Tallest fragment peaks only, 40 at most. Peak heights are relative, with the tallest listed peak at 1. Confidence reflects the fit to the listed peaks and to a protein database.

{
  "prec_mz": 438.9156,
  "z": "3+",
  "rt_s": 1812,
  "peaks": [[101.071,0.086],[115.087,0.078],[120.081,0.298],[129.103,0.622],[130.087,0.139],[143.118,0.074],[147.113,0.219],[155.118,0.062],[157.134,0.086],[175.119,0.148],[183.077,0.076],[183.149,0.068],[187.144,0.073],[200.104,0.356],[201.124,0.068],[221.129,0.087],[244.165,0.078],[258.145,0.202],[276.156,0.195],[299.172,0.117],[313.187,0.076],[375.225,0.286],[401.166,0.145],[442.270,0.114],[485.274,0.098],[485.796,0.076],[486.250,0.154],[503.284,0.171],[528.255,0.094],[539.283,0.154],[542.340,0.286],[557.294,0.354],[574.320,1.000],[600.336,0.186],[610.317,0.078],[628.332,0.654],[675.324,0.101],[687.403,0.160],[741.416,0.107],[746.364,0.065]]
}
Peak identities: {"101.07": "imm Q", "129.10": "y1-H2O", "130.09": "y1-NH3", "147.11": "y1", "155.12": "b3-H2O 2+", "200.10": "int. AQ", "258.15": "y2-H2O", "276.16": "y2", "299.17": "int. AQV", "313.19": "int. IAQ", "375.23": "y3", "401.17": "int. VDDA", "442.27": "b4", "485.27": "y4-H2O", "503.28": "y4", "539.28": "b5-H2O", "557.29": "b5", "574.32": "y5", "600.34": "a6", "610.32": "b6-H2O", "628.33": "b6", "687.40": "y6", "741.42": "b7"}
Potential peptides:
1. KVVDDAIAQVEK | near certain
Chemical formula: C57H99N15O20
Theoretical neutral mass: 1313.7191 Da
Precursor error: +4.5 ppm
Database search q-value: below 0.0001

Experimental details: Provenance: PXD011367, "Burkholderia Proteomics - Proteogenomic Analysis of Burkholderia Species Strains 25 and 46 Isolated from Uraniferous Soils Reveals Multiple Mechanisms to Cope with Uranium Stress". The sample was sourced from Burkholderia sp. H5.7(2011). Recorded for this sample: strain: SRS-46; genome: SAMN08567954; material: cells; treatment: untreated (no uranium); dose: 0 µM uranium; time: 1 day; medium: 4 M medium with 0.04% yeast extract. Digestion protease: trypsin. For these measurements the instrument was Q Exactive.